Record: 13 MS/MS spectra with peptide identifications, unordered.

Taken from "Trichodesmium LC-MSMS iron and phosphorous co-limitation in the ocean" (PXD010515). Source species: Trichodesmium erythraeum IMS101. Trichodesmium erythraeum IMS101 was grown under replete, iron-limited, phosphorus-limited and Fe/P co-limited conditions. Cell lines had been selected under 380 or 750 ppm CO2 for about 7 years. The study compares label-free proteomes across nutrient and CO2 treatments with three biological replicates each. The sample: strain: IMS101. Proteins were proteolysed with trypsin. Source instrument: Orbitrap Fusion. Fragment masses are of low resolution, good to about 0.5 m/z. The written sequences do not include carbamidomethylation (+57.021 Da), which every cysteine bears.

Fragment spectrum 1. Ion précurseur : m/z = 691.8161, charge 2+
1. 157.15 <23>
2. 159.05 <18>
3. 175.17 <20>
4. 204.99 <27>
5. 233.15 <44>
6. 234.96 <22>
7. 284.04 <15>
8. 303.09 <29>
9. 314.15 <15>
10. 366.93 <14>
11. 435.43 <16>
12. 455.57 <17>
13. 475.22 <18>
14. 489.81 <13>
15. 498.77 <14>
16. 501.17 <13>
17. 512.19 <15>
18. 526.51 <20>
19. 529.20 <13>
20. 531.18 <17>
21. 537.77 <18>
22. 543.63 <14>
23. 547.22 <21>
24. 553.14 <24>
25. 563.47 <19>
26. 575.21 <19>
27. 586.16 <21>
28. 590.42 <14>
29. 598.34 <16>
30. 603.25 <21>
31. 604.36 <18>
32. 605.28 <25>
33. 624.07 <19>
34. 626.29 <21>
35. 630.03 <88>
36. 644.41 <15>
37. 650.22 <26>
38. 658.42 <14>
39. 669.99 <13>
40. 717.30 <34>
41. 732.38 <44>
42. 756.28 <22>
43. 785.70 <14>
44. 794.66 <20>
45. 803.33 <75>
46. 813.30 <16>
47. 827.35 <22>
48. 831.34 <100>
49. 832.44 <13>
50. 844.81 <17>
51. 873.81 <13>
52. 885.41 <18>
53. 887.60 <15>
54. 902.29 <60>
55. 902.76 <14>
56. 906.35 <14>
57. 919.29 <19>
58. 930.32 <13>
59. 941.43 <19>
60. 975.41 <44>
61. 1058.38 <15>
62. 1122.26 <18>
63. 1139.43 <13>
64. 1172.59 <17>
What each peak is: y1 +R at 175.17; y5 at 605.28; y7 +PE at 831.34; y9 +GS at 975.41; y1-H2O at 157.15; y6-NH3 at 717.30; a2 at 233.15; y7 M+1 at 832.44
Sequences that fit: {"FLM[+15.9949]GSPETEAER": "90%"}

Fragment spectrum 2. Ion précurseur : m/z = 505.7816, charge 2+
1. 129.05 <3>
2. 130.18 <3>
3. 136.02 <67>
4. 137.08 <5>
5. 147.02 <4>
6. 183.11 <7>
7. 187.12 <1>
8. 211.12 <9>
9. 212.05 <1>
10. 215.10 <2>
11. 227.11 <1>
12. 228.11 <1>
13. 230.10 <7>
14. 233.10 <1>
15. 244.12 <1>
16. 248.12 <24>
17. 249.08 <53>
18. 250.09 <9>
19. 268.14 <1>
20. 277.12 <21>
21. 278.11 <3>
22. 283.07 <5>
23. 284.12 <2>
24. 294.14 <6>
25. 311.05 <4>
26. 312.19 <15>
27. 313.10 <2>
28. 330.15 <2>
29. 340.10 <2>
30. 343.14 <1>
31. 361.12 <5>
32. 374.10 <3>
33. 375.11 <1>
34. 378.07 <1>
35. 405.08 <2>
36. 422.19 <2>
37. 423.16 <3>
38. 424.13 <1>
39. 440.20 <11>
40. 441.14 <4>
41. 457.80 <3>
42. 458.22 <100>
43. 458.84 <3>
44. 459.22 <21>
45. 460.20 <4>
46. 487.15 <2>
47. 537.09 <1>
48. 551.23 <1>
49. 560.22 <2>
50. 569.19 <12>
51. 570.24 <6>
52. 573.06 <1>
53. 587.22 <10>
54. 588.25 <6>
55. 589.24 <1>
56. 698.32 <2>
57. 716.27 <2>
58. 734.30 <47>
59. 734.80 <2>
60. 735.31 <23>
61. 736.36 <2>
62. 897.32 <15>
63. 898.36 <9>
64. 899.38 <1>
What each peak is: y1 +K at 147.02; y2 +T at 248.12; y3 +L at 361.12; y4 +P at 458.22; y5 +E at 587.22; y5++ at 294.14; y6 +F at 734.30; y7 +Y at 897.32; b2 +LY at 277.12; y1-H2O at 129.05; y2-H2O at 230.10; y5-H2O at 569.19; a2 at 249.08; y4-H2O or y7-H2O++ at 440.20; imm. Y at 136.02; y7 M+1 at 898.36
Sequences that fit: {"LYFEPLTK": "99%"}

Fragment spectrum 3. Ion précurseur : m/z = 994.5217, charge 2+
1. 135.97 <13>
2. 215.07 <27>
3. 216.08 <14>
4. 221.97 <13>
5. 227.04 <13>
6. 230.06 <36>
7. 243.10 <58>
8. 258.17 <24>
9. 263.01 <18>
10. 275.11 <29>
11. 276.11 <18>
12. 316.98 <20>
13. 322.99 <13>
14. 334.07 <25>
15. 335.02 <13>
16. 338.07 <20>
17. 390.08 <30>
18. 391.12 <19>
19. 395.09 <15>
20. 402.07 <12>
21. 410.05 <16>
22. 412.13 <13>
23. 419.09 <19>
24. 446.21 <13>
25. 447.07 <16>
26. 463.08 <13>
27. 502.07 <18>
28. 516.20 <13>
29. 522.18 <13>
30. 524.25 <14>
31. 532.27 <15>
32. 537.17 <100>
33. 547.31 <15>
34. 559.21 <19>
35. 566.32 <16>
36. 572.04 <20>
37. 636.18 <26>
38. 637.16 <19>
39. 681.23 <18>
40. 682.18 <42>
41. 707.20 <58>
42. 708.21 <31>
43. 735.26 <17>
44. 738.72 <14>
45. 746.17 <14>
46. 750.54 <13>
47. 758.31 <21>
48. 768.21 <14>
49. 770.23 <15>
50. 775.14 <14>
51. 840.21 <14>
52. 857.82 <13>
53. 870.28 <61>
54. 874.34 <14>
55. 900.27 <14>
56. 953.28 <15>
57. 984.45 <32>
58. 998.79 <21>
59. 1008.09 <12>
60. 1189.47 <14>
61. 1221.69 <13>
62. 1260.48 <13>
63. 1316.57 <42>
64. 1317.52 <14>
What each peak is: y2 +QK at 275.11; y3 +D at 390.08; y4 +F at 537.17; y5 +V at 636.18; y6 +A at 707.20; y7 +Y at 870.28; y11 at 1316.57; b2 +LE at 243.10; b5 +TQS at 559.21; b8-H2O at 874.34; a2 at 215.07; imm. Y at 135.97; y6 M+1 at 708.21; y11 M+1 at 1317.52
Sequences that fit: {"LETQSLGYLLYAVFDQK": "99%"}

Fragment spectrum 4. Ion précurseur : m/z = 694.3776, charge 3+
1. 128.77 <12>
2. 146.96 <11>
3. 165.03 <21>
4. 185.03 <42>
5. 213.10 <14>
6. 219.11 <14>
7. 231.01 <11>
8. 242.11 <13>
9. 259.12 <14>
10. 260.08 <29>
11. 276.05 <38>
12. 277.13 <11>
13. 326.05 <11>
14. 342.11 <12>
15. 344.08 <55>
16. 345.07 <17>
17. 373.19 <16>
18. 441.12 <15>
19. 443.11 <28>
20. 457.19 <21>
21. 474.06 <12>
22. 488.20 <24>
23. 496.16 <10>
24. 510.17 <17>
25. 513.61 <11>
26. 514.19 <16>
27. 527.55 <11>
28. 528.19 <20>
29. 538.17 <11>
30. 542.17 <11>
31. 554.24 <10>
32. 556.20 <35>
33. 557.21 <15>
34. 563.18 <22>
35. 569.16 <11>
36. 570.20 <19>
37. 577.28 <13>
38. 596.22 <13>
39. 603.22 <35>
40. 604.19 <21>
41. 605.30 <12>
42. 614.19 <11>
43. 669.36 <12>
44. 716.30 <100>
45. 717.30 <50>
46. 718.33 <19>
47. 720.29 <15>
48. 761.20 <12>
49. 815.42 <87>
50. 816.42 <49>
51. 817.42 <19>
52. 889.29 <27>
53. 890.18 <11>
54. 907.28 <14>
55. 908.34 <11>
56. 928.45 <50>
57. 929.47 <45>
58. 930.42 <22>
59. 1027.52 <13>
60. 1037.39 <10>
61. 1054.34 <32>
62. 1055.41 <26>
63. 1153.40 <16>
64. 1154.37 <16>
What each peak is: y1 +K at 146.96; y2 +L at 260.08; y3 +L at 373.19; y4 +D at 488.20; y5 +D at 603.22; y6 +L at 716.30; y7 +V at 815.42; y8 +L at 928.45; y9 +V at 1027.52; y9++ at 514.19; b2 +FQ at 276.05; b8 at 907.28; b9 +F at 1054.34; b9++ at 528.19; b10 +V at 1153.40; b10++ at 577.28; y2-H2O at 242.11; b4-H2O at 474.06; b8-H2O at 889.29; y6 M+1 at 717.30; y7 M+1 at 816.42; b8-H2O M+1 at 890.18; b9 M+1 at 1055.41
Sequences that fit: {"FQTDKEGTFVLVLDDLLK": "99%"}

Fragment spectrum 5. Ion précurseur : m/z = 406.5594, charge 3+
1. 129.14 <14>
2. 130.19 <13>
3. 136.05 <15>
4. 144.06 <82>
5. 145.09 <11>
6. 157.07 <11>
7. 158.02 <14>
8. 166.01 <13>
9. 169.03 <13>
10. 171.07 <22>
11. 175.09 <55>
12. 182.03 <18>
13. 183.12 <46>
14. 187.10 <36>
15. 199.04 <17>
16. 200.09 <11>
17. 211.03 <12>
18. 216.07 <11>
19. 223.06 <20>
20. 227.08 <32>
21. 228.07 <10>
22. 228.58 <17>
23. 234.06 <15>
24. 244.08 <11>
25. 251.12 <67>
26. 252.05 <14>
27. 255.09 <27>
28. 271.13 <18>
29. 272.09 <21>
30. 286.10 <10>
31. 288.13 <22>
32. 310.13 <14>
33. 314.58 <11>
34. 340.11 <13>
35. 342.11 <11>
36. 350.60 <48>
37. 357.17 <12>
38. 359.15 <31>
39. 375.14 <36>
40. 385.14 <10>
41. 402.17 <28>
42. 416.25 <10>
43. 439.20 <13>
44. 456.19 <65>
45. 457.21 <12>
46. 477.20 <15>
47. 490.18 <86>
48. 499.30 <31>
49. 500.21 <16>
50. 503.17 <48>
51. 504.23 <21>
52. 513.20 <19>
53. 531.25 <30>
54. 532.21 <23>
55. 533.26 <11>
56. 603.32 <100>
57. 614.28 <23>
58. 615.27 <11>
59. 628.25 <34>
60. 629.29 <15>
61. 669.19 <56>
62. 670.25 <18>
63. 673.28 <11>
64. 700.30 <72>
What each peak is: y1 +R at 175.09; y2 +L at 288.13; y3 +N at 402.17; y4 +E at 531.25; y5 +P at 628.25; y5++ at 314.58; b2 +LH at 251.12; b4 +PE at 477.20; y1-H2O at 157.07; y1-NH3 at 158.02; y2-NH3 at 271.13; y3-NH3 at 385.14; a2 at 223.06; y4-H2O or b9-H2O++ at 513.20; y5 M+1 at 629.29
Sequences that fit: {"LHPEIPENLR": "99%"}

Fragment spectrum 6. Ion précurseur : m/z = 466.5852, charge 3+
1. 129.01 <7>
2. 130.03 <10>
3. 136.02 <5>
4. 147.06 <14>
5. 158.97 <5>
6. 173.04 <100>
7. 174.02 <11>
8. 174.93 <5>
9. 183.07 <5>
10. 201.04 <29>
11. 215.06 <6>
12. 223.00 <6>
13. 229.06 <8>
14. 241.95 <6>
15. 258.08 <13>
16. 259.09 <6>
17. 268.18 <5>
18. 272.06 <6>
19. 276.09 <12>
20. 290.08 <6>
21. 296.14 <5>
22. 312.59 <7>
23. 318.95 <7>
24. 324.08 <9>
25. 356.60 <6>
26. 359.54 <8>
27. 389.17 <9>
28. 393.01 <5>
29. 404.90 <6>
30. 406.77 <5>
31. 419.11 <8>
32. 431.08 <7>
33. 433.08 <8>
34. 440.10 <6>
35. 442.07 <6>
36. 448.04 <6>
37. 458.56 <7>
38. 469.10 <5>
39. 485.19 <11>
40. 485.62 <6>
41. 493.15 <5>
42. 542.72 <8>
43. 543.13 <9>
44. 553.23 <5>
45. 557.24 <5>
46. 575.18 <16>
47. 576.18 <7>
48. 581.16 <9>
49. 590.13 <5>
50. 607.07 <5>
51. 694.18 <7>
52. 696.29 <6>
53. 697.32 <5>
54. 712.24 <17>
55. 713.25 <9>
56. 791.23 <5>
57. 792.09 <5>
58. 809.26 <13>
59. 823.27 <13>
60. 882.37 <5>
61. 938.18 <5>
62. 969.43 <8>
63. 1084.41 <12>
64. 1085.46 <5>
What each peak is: y1 +K at 147.06; y2 +E at 276.09; y3 +L at 389.17; y4 +W at 575.18; y5 +H at 712.24; y7 +GI at 882.37; y8 +S at 969.43; y8++ at 485.19; y8+++ at 324.08; y9 +D at 1084.41; y9++ at 543.13; b2 +SL at 201.04; b8 at 823.27; y1-H2O at 129.01; y1-NH3 at 130.03; y2-H2O at 258.08; y4-H2O at 557.24; b2-H2O at 183.07; b3-H2O at 296.14; a2 at 173.04; imm. W at 158.97; y4 M+1 at 576.18; y5 M+1 at 713.25; y9 M+1 at 1085.46
Sequences that fit: {"SLLDSGIHWLEK": "99%"}

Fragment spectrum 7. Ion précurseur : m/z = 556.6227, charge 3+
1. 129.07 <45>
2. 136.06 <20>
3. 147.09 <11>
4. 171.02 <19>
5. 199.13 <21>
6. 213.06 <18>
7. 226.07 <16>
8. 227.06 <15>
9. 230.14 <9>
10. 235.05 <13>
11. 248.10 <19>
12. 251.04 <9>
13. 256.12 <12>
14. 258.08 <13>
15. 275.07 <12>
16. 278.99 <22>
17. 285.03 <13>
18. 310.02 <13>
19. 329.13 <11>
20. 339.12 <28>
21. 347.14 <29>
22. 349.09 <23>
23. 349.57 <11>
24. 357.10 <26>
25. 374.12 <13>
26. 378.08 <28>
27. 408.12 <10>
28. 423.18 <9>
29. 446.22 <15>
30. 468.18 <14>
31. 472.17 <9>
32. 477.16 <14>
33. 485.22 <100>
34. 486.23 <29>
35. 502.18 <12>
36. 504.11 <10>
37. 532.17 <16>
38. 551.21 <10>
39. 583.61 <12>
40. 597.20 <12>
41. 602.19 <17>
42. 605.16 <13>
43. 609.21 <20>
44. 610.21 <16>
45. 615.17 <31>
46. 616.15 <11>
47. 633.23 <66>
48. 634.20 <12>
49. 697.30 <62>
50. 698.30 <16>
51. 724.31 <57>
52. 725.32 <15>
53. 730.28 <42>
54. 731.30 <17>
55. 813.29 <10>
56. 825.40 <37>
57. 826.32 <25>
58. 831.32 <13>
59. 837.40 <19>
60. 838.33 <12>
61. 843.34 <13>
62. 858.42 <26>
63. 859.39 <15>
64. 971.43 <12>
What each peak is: y1 +K at 147.09; y2 +T at 248.10; y3 +V at 347.14; y4 +V at 446.22; y5 +Y at 609.21; y6 +D at 724.31; y7 +I at 837.40; b2 +TP at 199.13; b4 +AS at 357.10; b5 +F at 504.11; b6 +E at 633.23; b7 +P at 730.28; b8 +T at 831.32; y1-H2O at 129.07; b4-H2O at 339.12; b6-H2O at 615.17; b8-H2O at 813.29; a2 at 171.02; y3-H2O or a4 at 329.13; imm. Y at 136.06; b6-H2O M+1 at 616.15; b6 M+1 at 634.20; y6 M+1 at 725.32; b7 M+1 at 731.30; y7 M+1 at 838.33
Sequences that fit: {"TPASFEPTIDYVVTK": "99%"}

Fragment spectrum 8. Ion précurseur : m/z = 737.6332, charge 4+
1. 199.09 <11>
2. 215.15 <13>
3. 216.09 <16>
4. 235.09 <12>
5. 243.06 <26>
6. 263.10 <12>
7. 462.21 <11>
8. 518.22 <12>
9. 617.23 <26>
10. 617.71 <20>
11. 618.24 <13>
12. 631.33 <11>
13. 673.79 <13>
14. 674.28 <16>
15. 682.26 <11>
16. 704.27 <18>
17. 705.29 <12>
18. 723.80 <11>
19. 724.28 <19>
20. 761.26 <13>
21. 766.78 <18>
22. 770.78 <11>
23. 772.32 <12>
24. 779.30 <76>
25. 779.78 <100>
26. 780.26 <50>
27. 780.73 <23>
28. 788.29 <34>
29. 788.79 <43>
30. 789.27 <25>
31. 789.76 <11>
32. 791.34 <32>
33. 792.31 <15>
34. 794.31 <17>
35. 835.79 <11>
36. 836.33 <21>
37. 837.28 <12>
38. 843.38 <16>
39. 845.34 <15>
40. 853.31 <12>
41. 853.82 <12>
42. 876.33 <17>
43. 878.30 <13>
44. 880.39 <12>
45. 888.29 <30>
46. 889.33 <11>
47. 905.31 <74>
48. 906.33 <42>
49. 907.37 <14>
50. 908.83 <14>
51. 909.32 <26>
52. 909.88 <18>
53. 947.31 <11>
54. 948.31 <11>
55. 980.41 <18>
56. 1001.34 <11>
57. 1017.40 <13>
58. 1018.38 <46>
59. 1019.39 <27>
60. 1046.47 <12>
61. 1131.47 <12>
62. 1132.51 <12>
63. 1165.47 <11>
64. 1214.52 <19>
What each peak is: y4 at 462.21; y6 +NQ at 704.27; y7 +S at 791.34; y8 +N at 905.31; y9 +I at 1018.38; y10 +L at 1131.47; y20+++ at 761.26; b2 +IE at 243.06; b8 at 880.39; b9 +H at 1017.40; b11++ +TD at 617.23; b12++ +L at 673.79; b14++ +QT at 788.79; b15++ +L at 845.34; b16++ +Q at 908.83; y8-NH3 at 888.29; b14-H2O++ at 779.30; a2 at 215.15; y7 M+1 at 792.31; y8-NH3 M+1 at 889.33; y8 M+1 at 906.33; y9 M+1 at 1019.39
Sequences that fit: {"IEISSHNVHTDLQTLQLINSNQDSLK": "99%"}

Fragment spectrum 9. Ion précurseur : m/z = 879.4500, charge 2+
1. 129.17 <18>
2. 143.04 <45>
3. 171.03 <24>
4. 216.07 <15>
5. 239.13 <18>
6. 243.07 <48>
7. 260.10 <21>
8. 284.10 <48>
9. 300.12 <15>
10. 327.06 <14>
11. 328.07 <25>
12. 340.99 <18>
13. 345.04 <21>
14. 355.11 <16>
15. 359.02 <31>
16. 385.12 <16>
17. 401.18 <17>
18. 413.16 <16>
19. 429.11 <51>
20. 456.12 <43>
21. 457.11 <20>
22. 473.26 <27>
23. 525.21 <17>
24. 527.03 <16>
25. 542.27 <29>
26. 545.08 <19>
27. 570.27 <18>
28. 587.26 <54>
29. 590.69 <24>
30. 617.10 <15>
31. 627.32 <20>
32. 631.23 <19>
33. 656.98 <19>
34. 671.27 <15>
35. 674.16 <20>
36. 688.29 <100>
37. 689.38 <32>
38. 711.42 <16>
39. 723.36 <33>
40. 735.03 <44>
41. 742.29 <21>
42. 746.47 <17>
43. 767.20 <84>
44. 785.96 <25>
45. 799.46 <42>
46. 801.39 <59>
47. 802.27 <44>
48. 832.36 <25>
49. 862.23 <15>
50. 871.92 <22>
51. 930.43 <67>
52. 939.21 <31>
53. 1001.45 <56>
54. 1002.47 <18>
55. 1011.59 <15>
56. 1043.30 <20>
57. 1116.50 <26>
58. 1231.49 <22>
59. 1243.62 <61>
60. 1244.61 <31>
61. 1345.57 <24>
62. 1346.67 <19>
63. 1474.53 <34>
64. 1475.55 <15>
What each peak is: y2 +IK at 260.10; y3 +V at 359.02; y4 +N at 473.26; y5 +N at 587.26; y6 +T at 688.29; y7 +I at 801.39; y8 +E at 930.43; y9 +A at 1001.45; y10 +D at 1116.50; y11 +D at 1231.49; y12 +N at 1345.57; y13 +E at 1474.53; b2 +GI at 171.03; b3 +I at 284.10; b4 +E at 413.16; y2-NH3 at 243.07; y5-NH3 at 570.27; y6-NH3 at 671.27; a2 at 143.04; a4 at 385.12; y6 M+1 at 689.38; y9 M+1 at 1002.47; y12 M+1 at 1346.67; y13 M+1 at 1475.55
Sequences that fit: {"GIIENDDAEITNNVIK": "99%"}

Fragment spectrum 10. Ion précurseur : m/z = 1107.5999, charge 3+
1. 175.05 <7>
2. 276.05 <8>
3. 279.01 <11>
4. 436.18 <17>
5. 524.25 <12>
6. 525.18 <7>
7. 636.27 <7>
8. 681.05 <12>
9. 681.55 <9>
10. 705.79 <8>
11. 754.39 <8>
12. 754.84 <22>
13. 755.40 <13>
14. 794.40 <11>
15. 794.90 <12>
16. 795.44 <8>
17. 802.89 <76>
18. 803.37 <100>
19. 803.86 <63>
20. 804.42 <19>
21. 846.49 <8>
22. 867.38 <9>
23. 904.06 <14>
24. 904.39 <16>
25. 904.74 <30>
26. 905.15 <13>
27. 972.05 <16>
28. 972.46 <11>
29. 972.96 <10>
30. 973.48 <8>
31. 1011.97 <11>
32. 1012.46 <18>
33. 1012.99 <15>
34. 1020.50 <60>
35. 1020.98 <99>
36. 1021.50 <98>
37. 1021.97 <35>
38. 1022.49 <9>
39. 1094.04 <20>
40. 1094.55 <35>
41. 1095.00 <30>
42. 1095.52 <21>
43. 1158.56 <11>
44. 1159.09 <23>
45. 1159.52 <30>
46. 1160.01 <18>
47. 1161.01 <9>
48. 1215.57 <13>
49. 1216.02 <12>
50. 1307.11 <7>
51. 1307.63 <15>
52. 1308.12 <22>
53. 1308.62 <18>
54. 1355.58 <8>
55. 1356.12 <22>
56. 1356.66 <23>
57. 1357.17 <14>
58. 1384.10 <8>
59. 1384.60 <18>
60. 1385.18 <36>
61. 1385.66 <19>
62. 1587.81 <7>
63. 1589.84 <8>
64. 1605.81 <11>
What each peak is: y1 +R at 175.05; y6 at 636.27; y8 +PI at 846.49; y13++ at 705.79; y14++ +P at 754.39; y15++ +P at 803.37; y16++ +Q at 867.38; y18++ +PL at 972.05; y19++ +P at 1020.98; y20++ +F at 1094.55; y21++ +E at 1159.09; y22++ +L at 1215.57; y24++ +PS at 1307.63; y25++ +P at 1356.12; y25+++ at 904.39; y26++ +G at 1384.60; b2 +YD at 279.01; y15-NH3 at 1587.81
Sequences that fit: {"YDFQGPPSLEFPPLQPPPPITRPIPPAPVR": "99%"}

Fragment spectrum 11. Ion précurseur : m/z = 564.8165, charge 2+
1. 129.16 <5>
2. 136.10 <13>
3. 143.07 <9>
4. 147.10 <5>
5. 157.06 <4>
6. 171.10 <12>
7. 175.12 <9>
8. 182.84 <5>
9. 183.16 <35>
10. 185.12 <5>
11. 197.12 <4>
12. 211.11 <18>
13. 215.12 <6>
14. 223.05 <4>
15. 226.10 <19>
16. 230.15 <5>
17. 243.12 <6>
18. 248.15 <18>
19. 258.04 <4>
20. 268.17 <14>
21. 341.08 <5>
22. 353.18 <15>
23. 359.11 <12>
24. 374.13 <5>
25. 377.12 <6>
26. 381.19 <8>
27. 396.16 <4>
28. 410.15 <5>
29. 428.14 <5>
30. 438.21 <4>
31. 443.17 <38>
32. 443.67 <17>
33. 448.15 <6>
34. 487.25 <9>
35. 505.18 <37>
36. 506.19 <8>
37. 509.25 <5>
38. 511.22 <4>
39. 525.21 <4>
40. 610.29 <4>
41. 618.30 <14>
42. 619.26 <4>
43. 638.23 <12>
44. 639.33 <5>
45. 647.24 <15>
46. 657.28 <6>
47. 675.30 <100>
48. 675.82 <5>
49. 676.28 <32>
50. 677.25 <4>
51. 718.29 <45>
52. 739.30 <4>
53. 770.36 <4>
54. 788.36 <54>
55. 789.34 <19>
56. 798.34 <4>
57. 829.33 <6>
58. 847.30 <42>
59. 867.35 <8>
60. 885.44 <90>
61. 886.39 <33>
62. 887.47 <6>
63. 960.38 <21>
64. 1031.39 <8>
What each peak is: y1 +K at 147.10; y2 +T at 248.15; y3 +E at 377.12; y4 +A at 448.15; y5 +G at 505.18; y6 +I at 618.30; y7 +G at 675.30; y8 +L at 788.36; y9 +P at 885.44; y9++ at 443.17; b4 at 341.08; b6 +LG at 511.22; y2-H2O at 230.15; y3-H2O at 359.11; y5-H2O at 487.25; y7-H2O at 657.28; y8-H2O at 770.36; y9-H2O at 867.35; b3-H2O at 226.10; y5 M+1 at 506.19; y6 M+1 at 619.26; y8 M+1 at 789.34; y9 M+1 at 886.39
Sequences that fit: {"GSVPLGIGAETK": "99%"}

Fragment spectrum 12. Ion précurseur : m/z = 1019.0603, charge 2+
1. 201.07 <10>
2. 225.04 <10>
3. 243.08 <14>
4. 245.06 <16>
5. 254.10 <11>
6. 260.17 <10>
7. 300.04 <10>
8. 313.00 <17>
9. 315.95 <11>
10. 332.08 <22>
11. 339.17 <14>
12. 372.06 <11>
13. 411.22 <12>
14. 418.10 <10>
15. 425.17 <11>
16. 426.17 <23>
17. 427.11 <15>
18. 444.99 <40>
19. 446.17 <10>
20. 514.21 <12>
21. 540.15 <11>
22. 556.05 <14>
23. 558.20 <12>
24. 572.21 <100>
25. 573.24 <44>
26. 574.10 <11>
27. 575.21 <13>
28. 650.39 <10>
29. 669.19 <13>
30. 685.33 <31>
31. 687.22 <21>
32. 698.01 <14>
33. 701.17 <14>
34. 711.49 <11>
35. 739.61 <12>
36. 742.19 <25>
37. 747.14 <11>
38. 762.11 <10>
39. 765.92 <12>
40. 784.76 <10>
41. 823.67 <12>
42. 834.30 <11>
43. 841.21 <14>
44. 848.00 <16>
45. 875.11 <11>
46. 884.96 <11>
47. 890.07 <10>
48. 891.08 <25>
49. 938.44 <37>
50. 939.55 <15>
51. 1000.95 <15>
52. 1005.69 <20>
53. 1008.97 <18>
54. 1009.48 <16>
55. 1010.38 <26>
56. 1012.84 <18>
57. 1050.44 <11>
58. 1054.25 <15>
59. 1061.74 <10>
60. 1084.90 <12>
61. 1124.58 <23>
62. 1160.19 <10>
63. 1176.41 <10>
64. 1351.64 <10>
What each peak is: y2 +IK at 260.17; y5 +PSQ at 572.21; y6 +I at 685.33; y9 +PGV at 938.44; y10 +A at 1009.48; y11 +D at 1124.58; b2 +IS at 201.07; b3 +D at 315.95; b4 +E at 444.99; b5 +I at 558.20; b6 +E at 687.22; y2-NH3 at 243.08; b5-H2O at 540.15; b6-H2O at 669.19; b4 M+1 at 446.17; y5 M+1 at 573.24; y9 M+1 at 939.55
Sequences that fit: {"ISDEIELLDAPGVIPSQIK": "99%"}

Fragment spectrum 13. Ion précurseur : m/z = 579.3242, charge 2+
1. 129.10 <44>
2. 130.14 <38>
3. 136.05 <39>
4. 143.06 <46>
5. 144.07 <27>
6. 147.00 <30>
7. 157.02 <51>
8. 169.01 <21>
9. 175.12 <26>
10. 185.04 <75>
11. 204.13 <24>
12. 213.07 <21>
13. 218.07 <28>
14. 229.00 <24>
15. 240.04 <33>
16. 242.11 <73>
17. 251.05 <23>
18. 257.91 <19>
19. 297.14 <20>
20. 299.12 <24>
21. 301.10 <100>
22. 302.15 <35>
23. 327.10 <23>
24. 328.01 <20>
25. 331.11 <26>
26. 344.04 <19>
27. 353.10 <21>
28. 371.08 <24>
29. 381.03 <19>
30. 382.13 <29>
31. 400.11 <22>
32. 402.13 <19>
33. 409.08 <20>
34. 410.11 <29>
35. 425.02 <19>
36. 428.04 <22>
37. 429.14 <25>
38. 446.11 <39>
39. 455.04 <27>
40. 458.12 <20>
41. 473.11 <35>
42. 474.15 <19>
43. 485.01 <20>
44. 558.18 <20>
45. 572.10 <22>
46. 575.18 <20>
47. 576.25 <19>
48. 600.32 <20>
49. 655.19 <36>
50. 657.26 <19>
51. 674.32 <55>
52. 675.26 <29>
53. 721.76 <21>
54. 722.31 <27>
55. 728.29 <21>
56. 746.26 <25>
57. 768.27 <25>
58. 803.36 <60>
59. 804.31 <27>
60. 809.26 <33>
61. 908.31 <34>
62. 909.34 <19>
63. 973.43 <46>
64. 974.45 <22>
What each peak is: y1 +K at 147.00; y2 +A at 218.07; y3 +I at 331.11; y4 +D at 446.11; y5 +E at 575.18; y6 +V at 674.32; y7 +E at 803.36; y7++ at 402.13; y9 +GI at 973.43; b2 +LA at 185.04; b3 +G at 242.11; y1-H2O at 129.10; y4-NH3 at 429.14; y5-NH3 at 558.18; y6-NH3 at 657.26; a2 at 157.02; a4 at 327.10; y6 M+1 at 675.26; y7 M+1 at 804.31; y9 M+1 at 974.45
Sequences that fit: {"LAGIEVEDIAK": "99%"}